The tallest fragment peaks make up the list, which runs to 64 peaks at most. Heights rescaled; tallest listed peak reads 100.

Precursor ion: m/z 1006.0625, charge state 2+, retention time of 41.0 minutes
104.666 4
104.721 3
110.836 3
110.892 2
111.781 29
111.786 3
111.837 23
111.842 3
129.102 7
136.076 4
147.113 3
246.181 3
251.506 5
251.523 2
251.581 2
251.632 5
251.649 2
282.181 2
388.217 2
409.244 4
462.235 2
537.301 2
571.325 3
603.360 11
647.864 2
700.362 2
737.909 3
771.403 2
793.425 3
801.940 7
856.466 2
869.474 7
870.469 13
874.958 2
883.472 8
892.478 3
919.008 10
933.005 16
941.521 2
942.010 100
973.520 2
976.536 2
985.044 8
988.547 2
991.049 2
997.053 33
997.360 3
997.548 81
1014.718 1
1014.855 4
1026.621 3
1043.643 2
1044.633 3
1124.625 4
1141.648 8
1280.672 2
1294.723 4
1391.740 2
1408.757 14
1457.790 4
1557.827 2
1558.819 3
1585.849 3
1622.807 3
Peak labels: 129.102 (y_1-H2O), 136.076 (imm Y), 147.113 (y_1), 246.181 (y_2), 282.181 (b_3-H2O), 409.244 (y_3), 462.235 (int. VAYQ), 537.301 (y_4), 571.325 (b_10 2+), 603.360 (b_5), 647.864 (b_12-NH3 2+), 700.362 (y_5), 737.909 (b_13 2+), 771.403 (y_6), 793.425 (b_14-NH3 2+), 801.940 (b_14 2+), 856.466 (y_14 2+), 870.469 (y_7), 874.958 (b_15-NH3 2+), 883.472 (b_15 2+), 933.005 (b_16 2+), 997.053 (precursor-H2O 2+), 997.548 (precursor-NH3 2+), 1026.621 (b_9), 1124.625 (b_10-NH3), 1141.648 (b_10), 1294.723 (b_12-NH3), 1391.740 (y_12-NH3), 1408.757 (y_12), 1457.790 (b_13-NH3), 1585.849 (b_14-NH3)
Likeliest peptide: ISVFRPGLRDVAYQYVK
Confidence: confident, 99%
Calculated mass: 2010.1051 Da
Error: +2.7 ppm
Share of listed intensity explained: 51%
Backbone bonds with an ion: 10 of 16
Source protein: Single-stranded DNA-binding protein, mitochondrial (SSBP1, Q04837)
Residues: 87-103
Organism: Homo sapiens
Neutral mass: 2010.110 Da
Order not shown by the fragments: I1-V3, F4-R5, P6-R9

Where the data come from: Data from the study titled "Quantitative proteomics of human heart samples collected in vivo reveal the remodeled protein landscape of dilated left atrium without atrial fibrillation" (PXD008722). Sample species: Homo sapiens. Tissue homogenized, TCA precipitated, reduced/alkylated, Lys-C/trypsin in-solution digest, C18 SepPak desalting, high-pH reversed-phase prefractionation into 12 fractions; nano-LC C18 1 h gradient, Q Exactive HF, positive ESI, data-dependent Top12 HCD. The sample: material: right atrium biopsy; clinical group: mitral valve regurgitation; fraction: 6. Protein cleavage by trypsin. Precursor fragmentation: HCD.